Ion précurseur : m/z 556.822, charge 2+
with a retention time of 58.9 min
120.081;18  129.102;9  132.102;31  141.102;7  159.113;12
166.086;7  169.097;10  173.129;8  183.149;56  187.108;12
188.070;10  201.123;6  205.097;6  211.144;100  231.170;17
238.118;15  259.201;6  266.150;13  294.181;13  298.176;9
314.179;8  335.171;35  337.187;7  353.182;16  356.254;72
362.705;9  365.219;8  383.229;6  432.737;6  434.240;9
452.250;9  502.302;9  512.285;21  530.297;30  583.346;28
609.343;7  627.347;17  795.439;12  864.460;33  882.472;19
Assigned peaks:
y1: 132.102
y2: 231.170
y6: 583.346
b2: 169.097
b4: 383.229
b5: 530.297
b6: 627.347
b8: 795.439
b9: 882.472
b4-18: 365.219
b5-18: 512.285
b6-18: 609.343
b9-18: 864.460
a2: 141.102
a5: 502.302
internal-PPA: 266.150
internal-PPAS: 353.182
internal-PPASV: 452.250
imm(F): 120.081
Sequence: APITFPPASVL - high, 99%
Molecular formula: C54H85N11O14
Explained intensity: 43%
Cleavages seen: 7 of 10
Protein: Pre-rRNA-processing protein TSR1 homolog (TSR1, Q2NL82)
Location: 656-666
Taxon: Homo sapiens
Measured neutral mass: 1111.629 Da
Residues whose order the peaks leave open: A1-P2, I3-T4, P7-A8

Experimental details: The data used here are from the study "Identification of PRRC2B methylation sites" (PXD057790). Sample from Homo sapiens. Digestion was done with chymotrypsin. MS2 spectra: HCD, acquired on Q Exactive.